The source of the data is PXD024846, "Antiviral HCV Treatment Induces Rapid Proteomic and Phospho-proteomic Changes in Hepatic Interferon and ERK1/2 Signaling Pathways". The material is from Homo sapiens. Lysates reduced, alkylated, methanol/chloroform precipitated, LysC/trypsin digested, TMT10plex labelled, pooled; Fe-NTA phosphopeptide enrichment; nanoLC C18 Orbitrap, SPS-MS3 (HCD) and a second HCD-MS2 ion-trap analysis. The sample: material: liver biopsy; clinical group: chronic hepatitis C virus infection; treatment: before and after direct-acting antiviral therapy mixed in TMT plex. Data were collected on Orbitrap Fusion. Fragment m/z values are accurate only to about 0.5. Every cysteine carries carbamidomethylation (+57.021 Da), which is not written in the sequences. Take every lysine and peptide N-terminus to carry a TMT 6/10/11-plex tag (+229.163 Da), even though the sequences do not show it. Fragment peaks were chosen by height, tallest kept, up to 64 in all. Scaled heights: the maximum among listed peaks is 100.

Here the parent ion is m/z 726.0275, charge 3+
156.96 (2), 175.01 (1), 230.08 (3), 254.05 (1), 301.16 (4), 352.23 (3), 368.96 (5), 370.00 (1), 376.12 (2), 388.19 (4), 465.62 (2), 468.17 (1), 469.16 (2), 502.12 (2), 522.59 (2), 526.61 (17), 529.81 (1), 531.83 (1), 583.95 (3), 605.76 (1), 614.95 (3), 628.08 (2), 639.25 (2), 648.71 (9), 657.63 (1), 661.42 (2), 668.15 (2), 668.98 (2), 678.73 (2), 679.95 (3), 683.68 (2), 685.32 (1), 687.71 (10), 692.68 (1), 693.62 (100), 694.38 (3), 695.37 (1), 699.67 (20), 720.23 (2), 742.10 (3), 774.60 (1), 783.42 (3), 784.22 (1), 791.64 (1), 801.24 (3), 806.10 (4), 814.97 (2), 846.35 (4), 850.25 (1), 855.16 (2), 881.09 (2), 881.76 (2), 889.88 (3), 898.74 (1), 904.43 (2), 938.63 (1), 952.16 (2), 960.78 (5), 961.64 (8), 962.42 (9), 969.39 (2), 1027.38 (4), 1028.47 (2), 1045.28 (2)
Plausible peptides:
1. ASPNS[+79.9663]DEDKPEVPPR - very likely
2. AS[+79.9663]PNSDEDKPEVPPR - long shot
These differ only in where the modification sits.
Modified residues: phosphorylation on S5
Molecular formula: C84[13C]8H149N22[15N]2O34P
Monoisotopic mass: 2175.0615 Da
Share of listed intensity explained: 52%
From protein: ERBB receptor feedback inhibitor 1 (ERRFI1, Q9UJM3)
Protein's organism: Homo sapiens
Order not fixed by the main ion series: P3-D6, D8-R15
Matched peaks under the best match: 693.62 precursor-98^3, 526.61 y(7)^2 or y(11)^3, 648.71 y(9)^2, 1027.38 b(8)-98, 806.10 b(11)-98^2, 388.19 b(2), 301.16 b(1), 583.95 y(8)^2, 352.23 y(3)-17, 783.42 b(6)-98, 720.23 precursor-18^3, 1028.47 b(8)-98 isotope